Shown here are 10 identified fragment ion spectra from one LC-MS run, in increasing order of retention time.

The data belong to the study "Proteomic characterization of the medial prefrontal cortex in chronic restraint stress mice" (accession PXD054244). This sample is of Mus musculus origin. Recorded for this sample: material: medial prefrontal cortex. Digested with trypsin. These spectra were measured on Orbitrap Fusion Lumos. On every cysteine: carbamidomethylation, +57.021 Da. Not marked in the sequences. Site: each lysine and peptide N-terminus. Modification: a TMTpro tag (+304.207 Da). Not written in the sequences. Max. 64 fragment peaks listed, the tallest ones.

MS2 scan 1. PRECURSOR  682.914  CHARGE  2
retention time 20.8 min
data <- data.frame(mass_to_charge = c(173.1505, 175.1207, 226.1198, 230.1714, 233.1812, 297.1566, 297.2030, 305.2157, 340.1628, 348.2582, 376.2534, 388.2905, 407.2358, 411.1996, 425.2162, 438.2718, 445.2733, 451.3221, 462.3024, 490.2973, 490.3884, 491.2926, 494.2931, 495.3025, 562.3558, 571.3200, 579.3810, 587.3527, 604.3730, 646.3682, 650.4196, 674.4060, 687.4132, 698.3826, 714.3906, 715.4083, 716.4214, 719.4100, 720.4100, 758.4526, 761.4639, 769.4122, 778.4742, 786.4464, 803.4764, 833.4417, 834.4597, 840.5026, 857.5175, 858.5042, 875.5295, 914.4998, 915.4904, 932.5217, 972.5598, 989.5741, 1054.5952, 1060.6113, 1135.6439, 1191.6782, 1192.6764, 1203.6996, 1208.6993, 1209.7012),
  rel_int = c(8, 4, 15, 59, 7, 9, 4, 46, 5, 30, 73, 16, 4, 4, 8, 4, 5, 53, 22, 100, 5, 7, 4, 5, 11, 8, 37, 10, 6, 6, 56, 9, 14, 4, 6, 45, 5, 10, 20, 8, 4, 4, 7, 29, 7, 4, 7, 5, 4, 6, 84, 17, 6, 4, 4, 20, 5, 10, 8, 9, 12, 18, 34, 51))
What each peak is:
  451.32 y1
  579.38 y2
  650.42 y3
  778.47 y4
  875.53 y5
  438.27 y5++
  989.57 y6
  376.25 b1
  490.30 b2
  587.35 b3
  715.41 b4
  786.45 b5
  914.50 b6
  562.36 y2-NH3
  858.50 y5-NH3
  698.38 b4-NH3
  769.41 b5-NH3
  348.26 a1
  462.30 a2
  687.41 a4
  758.45 a5
  674.41 precursor-NH3++
  226.12 PQ internal
  297.16 PQA internal
  340.16 NPQ internal
  411.20 NPQA internal
  425.22 PQAQ internal
  305.22 whole tag
Best candidate: ANPQAQK
P(correct): 99%
Alternative assignments: none found
Calculated mass: 1363.8069 Da | Cleavages seen: 6 of 6 | Source protein: Isoform 3 of Serine/threonine-protein phosphatase 2A 56 kDa regulatory subunit gamma isoform (Ppp2r5c, Q60996-3) | Species: Mus musculus | Measured neutral mass: 1363.813 Da | Residues whose order the peaks leave open: none

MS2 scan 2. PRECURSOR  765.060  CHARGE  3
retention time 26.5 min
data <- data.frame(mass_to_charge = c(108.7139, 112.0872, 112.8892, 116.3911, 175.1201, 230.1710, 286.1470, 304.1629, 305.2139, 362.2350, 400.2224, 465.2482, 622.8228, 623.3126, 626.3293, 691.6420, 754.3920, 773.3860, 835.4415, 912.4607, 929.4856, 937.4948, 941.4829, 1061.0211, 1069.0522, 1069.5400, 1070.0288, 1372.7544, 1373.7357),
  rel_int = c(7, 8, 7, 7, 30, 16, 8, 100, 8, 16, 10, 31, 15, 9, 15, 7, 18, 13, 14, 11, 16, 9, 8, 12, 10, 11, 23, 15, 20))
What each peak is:
  175.12 y1
  304.16 y2
  929.49 y8
  465.25 y8++
  622.82 y11++
  773.39 y14++
  362.24 b1
  835.44 b6
  286.15 y2-H2O
  754.39 y6-NH3
  912.46 y8-NH3
  112.09 immonium R-NH3
  305.21 whole tag
Best candidate: GPTSTSVDSIDGTPVRDER
P(correct): 90%
Alternative assignments: none found
Calculated mass: 2292.1518 Da | Cleavages seen: 7 of 18 | Source protein: Regulation of nuclear pre-mRNA domain-containing protein 2 (Rprd2, Q6NXI6) | Species: Mus musculus | Measured neutral mass: 2292.158 Da | Residues whose order the peaks leave open: P2-T5, V7-D8, S9-D11, G12-D17

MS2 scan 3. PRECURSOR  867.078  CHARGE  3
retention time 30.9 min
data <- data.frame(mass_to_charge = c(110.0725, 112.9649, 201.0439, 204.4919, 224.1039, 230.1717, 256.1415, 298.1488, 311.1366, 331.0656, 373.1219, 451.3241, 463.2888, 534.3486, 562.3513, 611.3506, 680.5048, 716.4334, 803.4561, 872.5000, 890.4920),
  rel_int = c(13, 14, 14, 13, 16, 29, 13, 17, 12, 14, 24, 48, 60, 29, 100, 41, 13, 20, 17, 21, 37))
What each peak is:
  451.32 y1
  611.35 y2
  463.29 b2
  562.35 b3
  716.43 b5
  803.46 b6
  890.49 b7
  534.35 a3
Best candidate: GTVPGSSPCDSSSGTCFCK
P(correct): 90%
Alternative assignments: none found
Calculated mass: 2598.2010 Da | Cleavages seen: 7 of 18 | Source protein: Laminin subunit beta-2 (Lamb2, Q61292) | Species: Mus musculus | Measured neutral mass: 2598.212 Da | Residues whose order the peaks leave open: G1-T2, P4-G5, P8-F17

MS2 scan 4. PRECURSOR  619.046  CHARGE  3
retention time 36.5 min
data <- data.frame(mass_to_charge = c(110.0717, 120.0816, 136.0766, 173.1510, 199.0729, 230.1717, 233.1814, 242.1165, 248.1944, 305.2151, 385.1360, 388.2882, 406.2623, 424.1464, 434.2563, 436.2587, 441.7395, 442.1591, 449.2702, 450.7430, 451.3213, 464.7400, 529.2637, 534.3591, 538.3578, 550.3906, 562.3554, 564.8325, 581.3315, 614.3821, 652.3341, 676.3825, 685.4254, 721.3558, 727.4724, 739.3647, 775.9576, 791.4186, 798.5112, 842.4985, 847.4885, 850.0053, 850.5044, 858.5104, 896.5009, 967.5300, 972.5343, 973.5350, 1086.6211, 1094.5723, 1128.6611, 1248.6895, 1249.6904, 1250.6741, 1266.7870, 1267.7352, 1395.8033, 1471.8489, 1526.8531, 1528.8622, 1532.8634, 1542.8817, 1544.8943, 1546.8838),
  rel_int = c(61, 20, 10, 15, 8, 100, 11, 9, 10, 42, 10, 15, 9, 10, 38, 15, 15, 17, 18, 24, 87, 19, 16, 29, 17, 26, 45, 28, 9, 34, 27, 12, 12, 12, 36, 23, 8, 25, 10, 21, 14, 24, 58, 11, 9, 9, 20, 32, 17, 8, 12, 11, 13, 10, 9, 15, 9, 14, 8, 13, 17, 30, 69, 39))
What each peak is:
  451.32 y1
  614.38 y2
  727.47 y3
  842.50 y4
  434.26 b1
  581.33 b2
  1128.66 b4
  564.83 b4++
  406.26 a1
  120.08 immonium F
  136.08 immonium Y
  305.22 whole tag
Best candidate: EFKDLYK
P(correct): 99%
Alternative assignments: none found
Calculated mass: 1854.1073 Da | Cleavages seen: 6 of 6 | Source protein: Reticulon-3 (Rtn3, Q9ES97) | Species: Mus musculus | Measured neutral mass: 1854.116 Da | Residues whose order the peaks leave open: none

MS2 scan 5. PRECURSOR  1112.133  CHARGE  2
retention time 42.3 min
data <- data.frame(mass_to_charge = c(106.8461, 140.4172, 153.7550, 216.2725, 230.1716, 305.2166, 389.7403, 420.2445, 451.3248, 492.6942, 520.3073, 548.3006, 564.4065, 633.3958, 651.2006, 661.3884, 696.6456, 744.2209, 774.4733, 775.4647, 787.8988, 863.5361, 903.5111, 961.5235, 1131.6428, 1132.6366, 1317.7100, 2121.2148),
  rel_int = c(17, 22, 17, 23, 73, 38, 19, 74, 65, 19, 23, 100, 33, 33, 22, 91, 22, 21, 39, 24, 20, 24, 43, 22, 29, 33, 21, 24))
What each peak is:
  451.32 y1
  564.41 y2
  863.54 y5
  420.24 b1
  548.30 b2
  661.39 b3
  774.47 b4
  903.51 b5
  1131.64 b7
  520.31 a2
  633.40 a3
  305.22 whole tag
  1132.64 b7 13C
Best candidate: DQIIELDQTGNQLK
P(correct): 99%
Alternative assignments: none found
Calculated mass: 2222.2404 Da | Cleavages seen: 9 of 13 | Source protein: Microtubule-actin cross-linking factor 1, isoforms 6/7 (Macf1, Q69ZZ9) | Species: Mus musculus | Measured neutral mass: 2222.251 Da | Residues whose order the peaks leave open: L6-D7, Q8-T9, G10-Q12

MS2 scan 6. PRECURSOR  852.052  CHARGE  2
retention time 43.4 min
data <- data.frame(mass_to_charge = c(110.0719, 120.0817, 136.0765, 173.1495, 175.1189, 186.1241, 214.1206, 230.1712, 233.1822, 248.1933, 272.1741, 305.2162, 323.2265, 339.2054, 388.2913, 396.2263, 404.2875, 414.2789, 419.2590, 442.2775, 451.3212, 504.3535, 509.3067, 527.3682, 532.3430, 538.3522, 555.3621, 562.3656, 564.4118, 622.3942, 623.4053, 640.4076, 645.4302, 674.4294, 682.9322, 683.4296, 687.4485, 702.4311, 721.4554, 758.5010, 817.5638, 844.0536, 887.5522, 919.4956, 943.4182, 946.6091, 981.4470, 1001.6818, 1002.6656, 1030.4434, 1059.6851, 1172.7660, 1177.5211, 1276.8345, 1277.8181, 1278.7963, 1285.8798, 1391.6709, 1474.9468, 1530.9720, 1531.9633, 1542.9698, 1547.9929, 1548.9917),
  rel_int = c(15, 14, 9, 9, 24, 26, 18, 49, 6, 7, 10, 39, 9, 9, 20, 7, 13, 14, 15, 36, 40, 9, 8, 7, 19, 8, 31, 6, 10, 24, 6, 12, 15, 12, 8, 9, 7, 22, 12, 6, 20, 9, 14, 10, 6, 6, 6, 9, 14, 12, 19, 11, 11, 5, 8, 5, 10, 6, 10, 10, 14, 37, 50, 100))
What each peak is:
  451.32 y1
  564.41 y2
  1001.68 y6
  442.28 b1
  555.36 b2
  702.43 b3
  414.28 a1
  527.37 a2
  674.43 a3
  339.21 PIQ internal
  110.07 immonium H
  120.08 immonium F
  305.22 whole tag
Best candidate: HLFPIQVIK
P(correct): 95%
Alternative assignments: none found
Calculated mass: 1702.0791 Da | Cleavages seen: 5 of 8 | Source protein: WD repeat-containing protein 7 (Wdr7, Q920I9) | Species: Mus musculus | Measured neutral mass: 1702.089 Da | Residues whose order the peaks leave open: P4-V7

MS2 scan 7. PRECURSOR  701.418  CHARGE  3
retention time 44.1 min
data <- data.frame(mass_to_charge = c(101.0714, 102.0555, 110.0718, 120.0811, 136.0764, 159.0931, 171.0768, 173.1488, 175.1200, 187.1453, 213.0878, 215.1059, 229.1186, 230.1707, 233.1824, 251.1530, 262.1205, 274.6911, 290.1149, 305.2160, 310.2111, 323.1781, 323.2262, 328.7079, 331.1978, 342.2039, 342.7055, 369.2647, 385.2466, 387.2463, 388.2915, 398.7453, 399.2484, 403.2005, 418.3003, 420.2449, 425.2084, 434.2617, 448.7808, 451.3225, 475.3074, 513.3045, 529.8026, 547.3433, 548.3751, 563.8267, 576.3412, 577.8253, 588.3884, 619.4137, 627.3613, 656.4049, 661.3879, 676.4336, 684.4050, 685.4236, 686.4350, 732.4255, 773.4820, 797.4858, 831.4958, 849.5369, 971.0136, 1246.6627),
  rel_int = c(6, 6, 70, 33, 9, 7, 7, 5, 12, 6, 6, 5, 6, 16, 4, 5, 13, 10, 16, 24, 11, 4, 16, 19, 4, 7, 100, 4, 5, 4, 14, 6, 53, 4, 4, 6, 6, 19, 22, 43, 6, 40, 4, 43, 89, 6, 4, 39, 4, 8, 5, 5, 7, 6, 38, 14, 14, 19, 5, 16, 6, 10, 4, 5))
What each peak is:
  451.32 y1
  548.38 y2
  274.69 y2++
  849.54 y5
  434.26 b1
  547.34 b2
  684.41 b3
  342.71 b3++
  797.49 b4
  399.25 b4++
  448.78 b5++
  513.30 b6++
  577.83 b7++
  627.36 b8++
  656.40 a3
  229.12 VE internal
  251.15 LH internal
  342.20 LVE internal
  102.06 immonium E
  110.07 immonium H
  305.22 whole tag
Best candidate: ELHLVEEVSTLPK
P(correct): 99%
Alternative assignments: none found
Calculated mass: 2101.2280 Da | Cleavages seen: 10 of 12 | Source protein: PDZ domain-containing protein 8 (Pdzd8, B9EJ80) | Species: Mus musculus | Measured neutral mass: 2101.232 Da | Residues whose order the peaks leave open: S9-L11

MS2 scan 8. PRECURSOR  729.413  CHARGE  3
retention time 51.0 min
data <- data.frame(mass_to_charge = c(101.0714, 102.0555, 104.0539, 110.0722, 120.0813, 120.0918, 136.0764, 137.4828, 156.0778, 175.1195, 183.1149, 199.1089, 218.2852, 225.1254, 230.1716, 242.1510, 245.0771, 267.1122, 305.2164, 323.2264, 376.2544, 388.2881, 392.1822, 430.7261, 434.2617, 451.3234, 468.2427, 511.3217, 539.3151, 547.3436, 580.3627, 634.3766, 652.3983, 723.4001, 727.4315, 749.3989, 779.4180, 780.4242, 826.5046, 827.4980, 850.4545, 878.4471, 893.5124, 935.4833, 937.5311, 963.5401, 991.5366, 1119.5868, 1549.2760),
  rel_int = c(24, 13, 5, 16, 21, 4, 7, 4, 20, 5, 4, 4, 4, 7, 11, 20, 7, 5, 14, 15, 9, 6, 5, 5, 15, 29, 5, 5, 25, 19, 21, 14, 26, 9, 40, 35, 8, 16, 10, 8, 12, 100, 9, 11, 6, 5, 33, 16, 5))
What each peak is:
  451.32 y1
  580.36 y2
  727.43 y3
  826.50 y4
  434.26 b1
  547.34 b2
  634.38 b3
  749.40 b4
  878.45 b5
  991.54 b6
  1119.59 b7
  937.53 y5-NH3
  850.45 a5
  963.54 a6
  723.40 precursor-H2O+++
  242.15 IQ internal
  245.08 DE internal
  101.07 immonium Q
  102.06 immonium E
  120.08 immonium F
  305.22 whole tag
Best candidate: ELSDEIQIQVFEK
P(correct): 99%
Alternative assignments: none found
Calculated mass: 2185.2127 Da | Cleavages seen: 11 of 12 | Source protein: Nuclear pore membrane glycoprotein 210 (Nup210, Q9QY81) | Species: Mus musculus | Measured neutral mass: 2185.217 Da | Residues whose order the peaks leave open: I8-Q9

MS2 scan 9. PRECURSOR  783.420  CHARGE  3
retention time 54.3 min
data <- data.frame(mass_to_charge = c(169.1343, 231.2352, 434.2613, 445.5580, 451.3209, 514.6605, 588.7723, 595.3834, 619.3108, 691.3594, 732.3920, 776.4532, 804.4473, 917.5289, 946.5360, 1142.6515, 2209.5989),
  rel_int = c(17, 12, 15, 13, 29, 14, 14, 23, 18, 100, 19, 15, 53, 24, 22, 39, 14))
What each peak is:
  619.31 y5
  732.39 y6
  946.54 y8
  1142.65 y10
  434.26 b1
  691.36 b4
  804.45 b5
  917.53 b6
  776.45 a5
Best candidate: EEAGLLCEPVTLLSVEER
P(correct): 90%
Alternative assignments: none found
Calculated mass: 2347.2266 Da | Cleavages seen: 8 of 17 | Source protein: 8-oxo-dGDP phosphatase NUDT18 (Nudt18, Q3U2V3) | Species: Mus musculus | Measured neutral mass: 2347.238 Da | Residues whose order the peaks leave open: E2-G4, C7-E8, P9-V10, T11-L12, S14-R18

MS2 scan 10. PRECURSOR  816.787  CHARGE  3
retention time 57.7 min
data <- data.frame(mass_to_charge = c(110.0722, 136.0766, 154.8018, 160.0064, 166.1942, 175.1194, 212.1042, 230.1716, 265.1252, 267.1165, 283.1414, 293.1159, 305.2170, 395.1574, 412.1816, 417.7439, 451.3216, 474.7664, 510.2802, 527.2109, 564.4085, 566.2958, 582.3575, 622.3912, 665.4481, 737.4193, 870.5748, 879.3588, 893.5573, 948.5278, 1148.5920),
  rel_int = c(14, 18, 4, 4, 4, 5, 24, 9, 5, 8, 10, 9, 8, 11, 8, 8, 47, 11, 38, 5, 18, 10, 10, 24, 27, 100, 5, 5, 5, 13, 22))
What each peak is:
  451.32 y1
  564.41 y2
  665.45 y3
  893.56 y5
  622.39 b3
  737.42 b4
  948.53 b6
  1148.59 b8
  212.10 PN internal
  283.14 PNA internal
  293.12 YE internal
  412.18 PNAE internal
  136.08 immonium Y
  305.22 whole tag
Best candidate: FGIDPNAELMYEVTLK
P(correct): 99%
Alternative assignments: none found
Calculated mass: 2447.3267 Da | Cleavages seen: 8 of 15 | Source protein: Peptidyl-prolyl cis-trans isomerase FKBP5 (Fkbp5, Q64378) | Species: Mus musculus | Measured neutral mass: 2447.339 Da | Residues whose order the peaks leave open: F1-I3, P5-N6, A7-E8, L9-Y11, E12-V13